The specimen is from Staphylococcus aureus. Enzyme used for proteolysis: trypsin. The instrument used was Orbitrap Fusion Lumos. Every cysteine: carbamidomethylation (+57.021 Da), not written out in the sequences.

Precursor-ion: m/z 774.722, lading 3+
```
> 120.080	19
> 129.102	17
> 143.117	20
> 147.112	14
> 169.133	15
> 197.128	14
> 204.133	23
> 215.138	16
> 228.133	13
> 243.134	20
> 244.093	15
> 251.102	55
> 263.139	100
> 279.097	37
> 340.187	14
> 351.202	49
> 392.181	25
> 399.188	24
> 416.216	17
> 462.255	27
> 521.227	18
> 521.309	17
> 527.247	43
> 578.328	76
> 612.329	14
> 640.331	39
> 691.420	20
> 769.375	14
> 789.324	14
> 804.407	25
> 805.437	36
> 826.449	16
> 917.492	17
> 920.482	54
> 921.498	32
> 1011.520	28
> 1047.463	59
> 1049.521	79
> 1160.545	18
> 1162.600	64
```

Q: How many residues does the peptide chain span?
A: It contains 21 residues.

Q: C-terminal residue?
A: Lysine, K.

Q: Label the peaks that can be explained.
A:
immonium F	120.080
y1-H2O	129.102
y1	147.112
internal PV-CO	169.133
internal PV	197.128
y2	204.133
internal IE-CO	215.138
internal NL	228.133
internal IE	243.134
internal DQ	244.093
a2	251.102
b2	279.097
internal IEP	340.187
y3	351.202
b3	392.181
internal PVSD	399.188
b4	521.227
y5	521.309
internal PVSDQ	527.247
y6	578.328
internal PVSDQI	640.331
y9	920.482
b9	1047.463
y10	1049.521
b10	1160.545
y11	1162.600

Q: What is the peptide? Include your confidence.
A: N(+0.98)YIEPVSDQIIEDNLGGIFGK
Confidence: firm

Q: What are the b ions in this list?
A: b2, b3, b4, b9 and b10.

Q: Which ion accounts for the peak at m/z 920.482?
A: The peak at m/z 920.482 is assigned to y9, which represents the last 9 residues (DNLGGIFGK), charge 1+.

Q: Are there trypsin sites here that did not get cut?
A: No.

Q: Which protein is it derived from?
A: M20/M25/M40 family metallo-hydrolase (GAY51_09285, A0A6A9GVH4), residues 30 to 50; number of other genes with the same peptide: 9.